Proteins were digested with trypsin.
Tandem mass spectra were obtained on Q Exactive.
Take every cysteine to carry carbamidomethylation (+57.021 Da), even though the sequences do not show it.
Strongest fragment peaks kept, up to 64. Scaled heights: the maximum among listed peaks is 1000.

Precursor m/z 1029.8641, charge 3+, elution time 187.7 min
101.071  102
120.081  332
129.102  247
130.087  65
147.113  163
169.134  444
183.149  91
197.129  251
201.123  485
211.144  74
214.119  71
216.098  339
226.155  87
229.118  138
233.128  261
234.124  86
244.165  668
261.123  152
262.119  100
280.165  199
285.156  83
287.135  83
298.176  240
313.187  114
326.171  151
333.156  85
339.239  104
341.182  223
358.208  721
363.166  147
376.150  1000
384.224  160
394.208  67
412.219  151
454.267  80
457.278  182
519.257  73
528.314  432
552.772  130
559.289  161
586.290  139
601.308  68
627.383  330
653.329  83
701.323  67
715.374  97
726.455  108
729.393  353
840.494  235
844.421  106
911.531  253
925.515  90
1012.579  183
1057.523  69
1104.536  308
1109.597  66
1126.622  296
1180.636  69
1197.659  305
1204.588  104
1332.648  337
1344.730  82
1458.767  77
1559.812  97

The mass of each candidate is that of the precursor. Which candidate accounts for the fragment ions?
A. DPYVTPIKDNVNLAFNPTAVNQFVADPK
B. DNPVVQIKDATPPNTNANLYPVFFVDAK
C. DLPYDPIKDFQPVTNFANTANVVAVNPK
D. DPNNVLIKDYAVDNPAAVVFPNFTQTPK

The answer is C, DLPYDPIKDFQPVTNFANTANVVAVNPK. Tally of matched b and y ions: 3 for A, 2 for B, 20 for C and 3 for D.

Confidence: almost certain
Fragment matches: [(101.071, "Imm-Q"), (120.081, "Imm-F"), (129.102, "y1-H2O"), (130.087, "y1-NH3"), (147.113, "y1"), (169.134, "PV-CO internal"), (183.149, "LP-CO internal"), (197.129, "PV internal"), (201.123, "a2"), (211.144, "LP internal"), (214.119, "NV internal"), (216.098, "TN internal"), (226.155, "y2-H2O"), (229.118, "b2"), (233.128, "PY-CO internal"), (234.124, "NF-CO internal"), (244.165, "y2"), (261.123, "PY internal"), (262.119, "NF internal"), (285.156, "ANV internal"), (287.135, "ANT internal"), (298.176, "a3"), (313.187, "NVV internal"), (326.171, "b3"), (333.156, "NFA internal"), (339.239, "PIK internal"), (341.182, "y3-NH3"), (358.208, "y3"), (363.166, "TNF internal"), (376.150, "PYD internal"), (384.224, "ANVV internal"), (412.219, "PVTN internal"), (454.267, "DPIK internal"), (457.278, "y4"), (519.257, "KDFQ internal"), (528.314, "y5"), (559.289, "PVTNF internal"), (586.290, "PYDPI internal"), (627.383, "y6"), (726.455, "y7"), (729.393, "PIKDFQ internal"), (840.494, "y8"), (911.531, "y9"), (1012.579, "y10"), (1057.523, "b9"), (1109.597, "y11-NH3"), (1126.622, "y11"), (1180.636, "y12-NH3"), (1197.659, "y12"), (1204.588, "b10"), (1332.648, "b11"), (1344.730, "y13"), (1458.767, "y14"), (1559.812, "y15")]